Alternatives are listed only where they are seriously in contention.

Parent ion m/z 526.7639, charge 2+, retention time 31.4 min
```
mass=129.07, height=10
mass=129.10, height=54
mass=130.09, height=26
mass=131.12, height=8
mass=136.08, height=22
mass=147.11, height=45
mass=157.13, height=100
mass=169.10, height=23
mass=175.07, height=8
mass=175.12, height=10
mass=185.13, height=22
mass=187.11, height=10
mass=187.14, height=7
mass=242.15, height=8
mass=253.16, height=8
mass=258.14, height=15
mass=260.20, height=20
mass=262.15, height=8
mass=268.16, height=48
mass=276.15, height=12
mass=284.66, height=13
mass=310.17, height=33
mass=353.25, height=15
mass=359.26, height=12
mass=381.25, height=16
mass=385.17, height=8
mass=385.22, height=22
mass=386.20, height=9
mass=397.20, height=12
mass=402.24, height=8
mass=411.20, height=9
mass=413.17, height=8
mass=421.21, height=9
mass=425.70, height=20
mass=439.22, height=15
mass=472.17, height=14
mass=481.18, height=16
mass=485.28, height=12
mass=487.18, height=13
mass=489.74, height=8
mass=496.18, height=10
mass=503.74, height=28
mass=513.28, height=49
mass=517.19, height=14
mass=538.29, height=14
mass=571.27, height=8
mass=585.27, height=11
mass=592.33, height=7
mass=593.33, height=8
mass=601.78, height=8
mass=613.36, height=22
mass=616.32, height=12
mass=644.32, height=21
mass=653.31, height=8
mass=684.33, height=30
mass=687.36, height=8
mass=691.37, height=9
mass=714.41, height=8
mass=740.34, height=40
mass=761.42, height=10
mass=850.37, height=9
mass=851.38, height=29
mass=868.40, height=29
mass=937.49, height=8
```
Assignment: ALQSDVEYK
Confidence: confident
Molecular formula: C46H73N11O17
Precursor error: -5.1 ppm
Matched intensity: 41%
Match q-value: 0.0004
Measured neutral mass: 1051.513 Da
Peptide ends: one end was not made by the enzyme
Ions assigned: y1 at 147.11, y2 at 310.17, y3 at 439.22, y4 at 538.29, y5 at 653.31, y6 at 740.34, y7 at 868.40, b2 at 185.13, y1-H2O at 129.10, y1-NH3 at 130.09, y3-H2O at 421.21, y7-NH3 at 851.38, y7-H2O++ at 425.70, a2 at 157.13, Y immonium at 136.08

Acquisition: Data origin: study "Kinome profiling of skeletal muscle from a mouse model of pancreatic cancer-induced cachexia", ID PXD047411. The sample derives from Mus musculus. Sample conditions: strain: C57BL/6J; material: quadriceps muscle; extract: multiplexed kinase inhibitor bead enrichment. Proteolysis: trypsin. Spectra from Q Exactive HF, fragmentation method HCD.